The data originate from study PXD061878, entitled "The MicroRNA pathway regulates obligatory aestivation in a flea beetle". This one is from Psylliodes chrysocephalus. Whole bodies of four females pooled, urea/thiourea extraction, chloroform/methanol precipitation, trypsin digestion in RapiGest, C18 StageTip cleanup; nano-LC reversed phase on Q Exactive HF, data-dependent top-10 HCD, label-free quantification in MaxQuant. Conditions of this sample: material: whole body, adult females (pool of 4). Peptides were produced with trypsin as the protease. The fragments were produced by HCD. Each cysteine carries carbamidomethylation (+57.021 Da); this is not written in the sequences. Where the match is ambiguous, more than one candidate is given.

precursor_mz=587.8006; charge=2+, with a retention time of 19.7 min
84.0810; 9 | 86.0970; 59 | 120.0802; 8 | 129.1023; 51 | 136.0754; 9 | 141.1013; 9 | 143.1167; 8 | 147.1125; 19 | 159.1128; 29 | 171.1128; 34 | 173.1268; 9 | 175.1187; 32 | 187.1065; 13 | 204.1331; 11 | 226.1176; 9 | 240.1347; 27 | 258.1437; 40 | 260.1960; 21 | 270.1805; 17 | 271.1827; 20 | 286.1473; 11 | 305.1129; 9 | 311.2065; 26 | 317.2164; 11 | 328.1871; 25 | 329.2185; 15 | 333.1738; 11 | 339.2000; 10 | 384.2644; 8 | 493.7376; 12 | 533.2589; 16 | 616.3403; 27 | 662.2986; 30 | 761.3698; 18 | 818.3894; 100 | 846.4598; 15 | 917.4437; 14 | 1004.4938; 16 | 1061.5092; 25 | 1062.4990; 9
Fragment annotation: 147.1125 [y1 +K] | 333.1738 [y3 +GE] | 533.2589 [y5 +AE] | 662.2986 [y6 +E] | 761.3698 [y7 +V] | 818.3894 [y8 +G] | 917.4437 [y9 +V] | 1004.4938 [y10 +S] | 1061.5092 [y11 +G] | 171.1128 [b2 +LG] | 258.1437 [b3 +S] | 129.1023 [y1-H2O] | 493.7376 [y10-H2O++] | 240.1347 [b3-H2O] | 339.2000 [b4-H2O] | 143.1167 [a2] | 159.1128 [SV-CO internal] | 187.1065 [SV internal] | 84.0810 [imm. K-NH3] | 86.0970 [imm. L/I]
Rank 1: LGSVGVEAEGEK
How sure: 99%
Close rivals: n/a
PTMs: none; Error: -0.9 ppm; Intensity explained: 64%; Cleavages seen: 9 of 11; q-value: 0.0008; Species: Psylliodes chrysocephalus; Observed mass: 1173.587 Da; Peptide ends: one end was not made by the enzyme; Order taken from the database: A8-E9, G10-E11